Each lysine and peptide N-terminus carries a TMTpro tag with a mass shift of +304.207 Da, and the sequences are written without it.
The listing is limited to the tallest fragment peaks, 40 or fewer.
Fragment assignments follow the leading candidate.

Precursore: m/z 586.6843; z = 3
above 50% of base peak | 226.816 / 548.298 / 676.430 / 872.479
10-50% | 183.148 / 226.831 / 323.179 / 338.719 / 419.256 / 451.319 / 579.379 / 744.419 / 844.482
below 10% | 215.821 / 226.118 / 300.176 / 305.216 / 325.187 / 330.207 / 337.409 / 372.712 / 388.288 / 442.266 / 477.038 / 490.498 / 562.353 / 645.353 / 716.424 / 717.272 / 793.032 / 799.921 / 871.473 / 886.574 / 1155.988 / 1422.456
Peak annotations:
int. QP	226.118
whole tag	305.216
int. PVQ	325.187
y3-17(2+)	330.207
y3(2+)	338.719
b1	419.256
y1	451.319
b2	548.298
y2-17	562.353
y2	579.379
b3	645.353
y3	676.430
a4	716.424
b4	744.419
a5	844.482
b5	872.479
y5	886.574
Peptide call: NEPVQPIPQK, probability 99%
Modifications: only the fixed ones; Chemical formula: C67[13C]14H134N16[15N]4O22; Calculated monoisotopic mass: 1757.0333 Da; Matched intensity: 66%; Bond coverage: 8 of 9; Observed mass: 1757.031 Da

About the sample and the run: Cleavage enzyme: trypsin. Acquisition was done on Orbitrap Fusion Lumos.